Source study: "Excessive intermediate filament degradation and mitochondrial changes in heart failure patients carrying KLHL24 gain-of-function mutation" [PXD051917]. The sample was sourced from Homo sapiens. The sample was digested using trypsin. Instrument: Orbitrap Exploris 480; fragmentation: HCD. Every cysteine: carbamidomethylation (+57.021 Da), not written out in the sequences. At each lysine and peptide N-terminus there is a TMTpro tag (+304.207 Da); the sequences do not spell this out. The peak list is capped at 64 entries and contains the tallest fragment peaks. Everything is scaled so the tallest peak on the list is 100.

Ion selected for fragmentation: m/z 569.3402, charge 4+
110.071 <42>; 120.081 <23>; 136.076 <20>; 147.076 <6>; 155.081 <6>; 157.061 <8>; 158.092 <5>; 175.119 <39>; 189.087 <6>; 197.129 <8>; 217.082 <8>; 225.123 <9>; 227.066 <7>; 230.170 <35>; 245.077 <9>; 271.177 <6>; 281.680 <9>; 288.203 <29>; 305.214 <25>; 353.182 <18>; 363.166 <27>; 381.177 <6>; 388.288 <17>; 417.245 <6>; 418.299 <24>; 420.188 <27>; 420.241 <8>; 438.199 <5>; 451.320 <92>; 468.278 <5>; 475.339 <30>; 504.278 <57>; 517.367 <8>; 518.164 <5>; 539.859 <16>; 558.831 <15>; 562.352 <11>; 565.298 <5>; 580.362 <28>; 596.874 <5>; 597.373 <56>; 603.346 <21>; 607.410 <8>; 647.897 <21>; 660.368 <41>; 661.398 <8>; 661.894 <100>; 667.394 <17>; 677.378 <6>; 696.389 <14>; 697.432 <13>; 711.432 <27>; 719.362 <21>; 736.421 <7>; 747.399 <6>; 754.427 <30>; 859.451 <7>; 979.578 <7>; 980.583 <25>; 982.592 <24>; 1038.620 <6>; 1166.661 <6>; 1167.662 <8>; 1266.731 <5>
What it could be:
#1 LVKEDEVVSSEK - secure
PTMs: only the fixed ones; Calculated monoisotopic mass: 2273.3300 Da; Precursor error: +0.7 ppm; Intensity explained: 40%; Organism: Homo sapiens
Annotated peaks:
281.68: y2-H2O++
305.21: intact tag
418.30: b1+
451.32: y1+
475.34: b3++
517.37: b2+
539.86: b4++
562.35: y2-H2O+
580.36: y2+
597.37: b5++
661.89: b6++
667.39: y3+
677.38: int. KED
711.43: b7++
736.42: y4-H2O+
754.43: y4+